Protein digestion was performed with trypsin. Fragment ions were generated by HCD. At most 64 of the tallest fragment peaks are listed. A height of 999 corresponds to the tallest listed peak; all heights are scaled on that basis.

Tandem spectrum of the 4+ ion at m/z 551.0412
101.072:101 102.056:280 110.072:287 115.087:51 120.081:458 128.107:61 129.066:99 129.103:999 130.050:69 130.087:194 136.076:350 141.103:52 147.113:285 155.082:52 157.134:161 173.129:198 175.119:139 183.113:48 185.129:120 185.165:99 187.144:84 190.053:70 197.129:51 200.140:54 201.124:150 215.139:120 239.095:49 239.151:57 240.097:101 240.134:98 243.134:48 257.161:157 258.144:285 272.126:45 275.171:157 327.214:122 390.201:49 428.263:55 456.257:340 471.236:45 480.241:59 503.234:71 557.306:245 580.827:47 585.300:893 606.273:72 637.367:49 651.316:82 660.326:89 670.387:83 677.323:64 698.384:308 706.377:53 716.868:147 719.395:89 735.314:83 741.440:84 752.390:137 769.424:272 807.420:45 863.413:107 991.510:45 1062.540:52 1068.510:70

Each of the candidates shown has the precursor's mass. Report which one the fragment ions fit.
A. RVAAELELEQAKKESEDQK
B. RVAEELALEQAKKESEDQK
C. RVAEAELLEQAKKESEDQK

Select B (RVAEELALEQAKKESEDQK). Compare the matched b and y ions: 12 for A, 16 for B and 13 for C.

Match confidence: 0.99
Fragment assignments:
y1-H2O 129.10
b5 585.30
b4 456.26
b6 698.38
y1 147.11
y2-NH3 258.14
immonium E 102.06
b7 769.42
a5 557.31
y1-NH3 130.09
y2 275.17
y2-H2O 257.16
y12++ 716.87
y13++ 752.39
b3 327.21
y7 863.41
immonium Q 101.07
y11++ 660.33
y6 735.31
a6 670.39
y11-H2O++ 651.32
y5 606.27
b2-NH3 239.15
a4 428.26
y9 1062.54
y3 390.20
y8 991.51